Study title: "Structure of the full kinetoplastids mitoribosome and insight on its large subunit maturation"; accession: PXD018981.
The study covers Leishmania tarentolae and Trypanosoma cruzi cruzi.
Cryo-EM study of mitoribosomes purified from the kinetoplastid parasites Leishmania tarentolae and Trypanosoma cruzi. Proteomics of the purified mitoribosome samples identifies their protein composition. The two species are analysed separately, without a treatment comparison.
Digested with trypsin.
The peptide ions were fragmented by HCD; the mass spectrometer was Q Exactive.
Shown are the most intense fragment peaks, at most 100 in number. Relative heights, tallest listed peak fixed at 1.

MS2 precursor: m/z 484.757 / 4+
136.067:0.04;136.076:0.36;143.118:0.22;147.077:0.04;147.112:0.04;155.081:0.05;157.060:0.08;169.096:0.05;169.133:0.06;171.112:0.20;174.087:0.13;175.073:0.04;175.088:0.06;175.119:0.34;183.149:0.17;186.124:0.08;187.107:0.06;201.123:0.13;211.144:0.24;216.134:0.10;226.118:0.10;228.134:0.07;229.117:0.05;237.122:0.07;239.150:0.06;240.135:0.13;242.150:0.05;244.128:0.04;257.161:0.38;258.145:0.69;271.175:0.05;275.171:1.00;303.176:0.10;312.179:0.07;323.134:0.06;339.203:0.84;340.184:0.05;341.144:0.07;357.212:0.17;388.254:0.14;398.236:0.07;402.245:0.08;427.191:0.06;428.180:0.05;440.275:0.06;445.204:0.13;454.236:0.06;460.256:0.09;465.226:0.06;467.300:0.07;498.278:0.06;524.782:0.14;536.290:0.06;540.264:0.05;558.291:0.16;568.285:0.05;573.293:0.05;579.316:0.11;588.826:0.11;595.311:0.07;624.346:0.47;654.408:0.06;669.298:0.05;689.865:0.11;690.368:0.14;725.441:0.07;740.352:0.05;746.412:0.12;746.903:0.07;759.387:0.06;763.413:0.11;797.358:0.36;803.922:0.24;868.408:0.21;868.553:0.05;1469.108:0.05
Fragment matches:
- y1 +R, 175.119
- y2 +Q, 303.176
- y3 +V, 402.245
- y6 +PTY, 763.413
- y7^2 +R, 460.256
- y8^2 +E, 524.782
- y9^2 +K, 588.826
- y10^2 +A, 624.346
- y11^2 +M, 689.865
- y12^2 +L, 746.412
- y13^2 +D, 803.922
- y13^3, 536.290
- b4, 445.204
- b5 +L, 558.291
- b4-18, 427.191
- b4-17, 428.180
- b13-17^2, 759.387
- a2, 174.087
- int(KDL), 357.212
- imm(Y), 136.076
- y11^2 iso1, 690.368
Top hit: NSKDLMAKERPTYVQR
Certainty: 0.99
Competing matches: none found
PTMs: none
Molecular formula: C82H138N26O26S
Calculated monoisotopic mass: 1934.9996 Da
Cleavages seen: 11 of 15
Protein: Uncharacterized protein (LtaPh_1507700, A0A640KDV4)
Position in protein: 456-471
Species: Leishmania tarentolae
Residues the ladder does not order: N1-K3, P11-Y13